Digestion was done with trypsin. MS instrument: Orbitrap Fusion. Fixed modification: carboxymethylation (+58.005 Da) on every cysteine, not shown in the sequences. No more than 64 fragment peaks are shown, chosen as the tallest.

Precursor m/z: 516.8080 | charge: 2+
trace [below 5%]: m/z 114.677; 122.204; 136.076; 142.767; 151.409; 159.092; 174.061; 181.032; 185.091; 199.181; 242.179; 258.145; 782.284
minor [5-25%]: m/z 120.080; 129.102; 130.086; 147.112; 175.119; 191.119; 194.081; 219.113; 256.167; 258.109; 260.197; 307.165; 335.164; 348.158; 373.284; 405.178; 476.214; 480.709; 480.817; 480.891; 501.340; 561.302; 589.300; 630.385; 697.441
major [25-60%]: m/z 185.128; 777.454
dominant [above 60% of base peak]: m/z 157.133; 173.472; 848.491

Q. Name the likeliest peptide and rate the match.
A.
- ALAFEQLLK	98%

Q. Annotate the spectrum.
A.
- 120.080: F immonium
- 129.102: y1-H2O
- 130.086: y1-NH3
- 147.112: y1
- 157.133: a2
- 185.128: b2
- 191.119: int. AF-CO
- 219.113: int. AF
- 256.167: b3
- 258.109: int. EQ
- 260.197: y2
- 348.158: int. AFE
- 373.284: y3
- 405.178: int. FEQ
- 476.214: int. AFEQ
- 501.340: y4
- 630.385: y5
- 777.454: y6
- 848.491: y7

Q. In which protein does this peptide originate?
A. Thyroid receptor-interacting protein 11 (TRIP11, Q15643), residues 1507 to 1515; the same sequence is also encoded elsewhere (other genes: 1).

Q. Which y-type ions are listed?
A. y1, y2, y3, y4, y5, y6 and y7.

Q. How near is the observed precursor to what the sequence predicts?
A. m/z calculated: 516.8080. Resulting error: -0.1 ppm.